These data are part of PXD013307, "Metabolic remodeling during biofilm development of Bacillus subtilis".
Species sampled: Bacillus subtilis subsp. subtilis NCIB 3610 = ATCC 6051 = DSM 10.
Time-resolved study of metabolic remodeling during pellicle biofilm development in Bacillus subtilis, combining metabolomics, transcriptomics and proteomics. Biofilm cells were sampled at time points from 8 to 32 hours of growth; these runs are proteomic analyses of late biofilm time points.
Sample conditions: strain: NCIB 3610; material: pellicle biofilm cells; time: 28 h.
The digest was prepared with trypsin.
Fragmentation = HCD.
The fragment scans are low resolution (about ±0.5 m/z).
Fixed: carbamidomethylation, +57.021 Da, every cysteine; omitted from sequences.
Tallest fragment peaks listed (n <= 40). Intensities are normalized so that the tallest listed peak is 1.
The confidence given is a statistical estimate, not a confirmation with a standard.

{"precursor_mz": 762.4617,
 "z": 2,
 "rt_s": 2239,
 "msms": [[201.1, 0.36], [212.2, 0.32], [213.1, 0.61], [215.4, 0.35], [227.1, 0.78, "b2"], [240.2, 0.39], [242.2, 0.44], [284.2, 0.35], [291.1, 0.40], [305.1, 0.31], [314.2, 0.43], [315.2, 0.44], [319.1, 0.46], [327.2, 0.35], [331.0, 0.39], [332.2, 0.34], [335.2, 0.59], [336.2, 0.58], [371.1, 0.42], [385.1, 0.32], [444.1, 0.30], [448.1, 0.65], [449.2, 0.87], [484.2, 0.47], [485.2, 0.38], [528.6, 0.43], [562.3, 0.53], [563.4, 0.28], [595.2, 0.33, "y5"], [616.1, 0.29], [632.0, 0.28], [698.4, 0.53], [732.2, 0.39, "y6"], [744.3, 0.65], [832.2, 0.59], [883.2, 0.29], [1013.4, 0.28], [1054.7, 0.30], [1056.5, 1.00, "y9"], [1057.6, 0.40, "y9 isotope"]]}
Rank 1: LILQPNIHAVHIR
Assignment confidence: 90%
Other possibilities: none in contention
PTMs: none; Formula: C70H118N22O16; Calculated mass: 1522.9096 Da; Error: -0.5 ppm; Intensity explained: 16%; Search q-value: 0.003; Residues the ladder does not order: L3-Q4, P5-I7, A9-R13